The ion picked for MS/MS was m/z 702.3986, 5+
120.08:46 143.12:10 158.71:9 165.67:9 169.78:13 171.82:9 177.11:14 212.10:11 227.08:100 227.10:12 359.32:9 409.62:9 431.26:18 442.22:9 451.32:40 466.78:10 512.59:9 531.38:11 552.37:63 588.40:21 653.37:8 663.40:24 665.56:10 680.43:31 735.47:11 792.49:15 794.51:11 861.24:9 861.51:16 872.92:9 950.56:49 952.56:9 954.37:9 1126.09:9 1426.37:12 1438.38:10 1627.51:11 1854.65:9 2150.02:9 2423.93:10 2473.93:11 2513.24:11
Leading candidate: [TMTpro]-LLGFGSALLDNVDPNPENFVGAGIIQTK[TMTpro]
Chance of being right: 0.90
Close rivals: none
Modified residues: a TMTpro tag on the N-terminus and a TMTpro tag on K28; Formula: C147[13C]14H257N35[15N]4O47; Intensity explained: 48%; Bond coverage: 8 of 27; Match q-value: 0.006; Protein: AP-2 complex subunit alpha (Ap2a1, A0A8I6A4J2); Location: 948-975; Organism: Rattus norvegicus; Residues the ladder does not order: L1-L2, S6-A7, L8-I25
Peak labels:
451.32	y1
552.37	y2
680.43	y3
531.38	b2
588.40	b3
735.47	b4
792.49	b5
950.56	b7
663.40	y3-NH3
861.51	b6-H2O
212.10	PN internal
227.10	PE internal
120.08	imm(F)

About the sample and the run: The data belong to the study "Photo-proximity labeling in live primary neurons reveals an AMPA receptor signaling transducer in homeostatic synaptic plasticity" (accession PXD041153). Sample origin: Rattus norvegicus. Proteolysis was carried out with trypsin. Recorded on Orbitrap Exploris 480. Where isotope peaks gave a fragment's charge, it was converted to its singly charged m/z.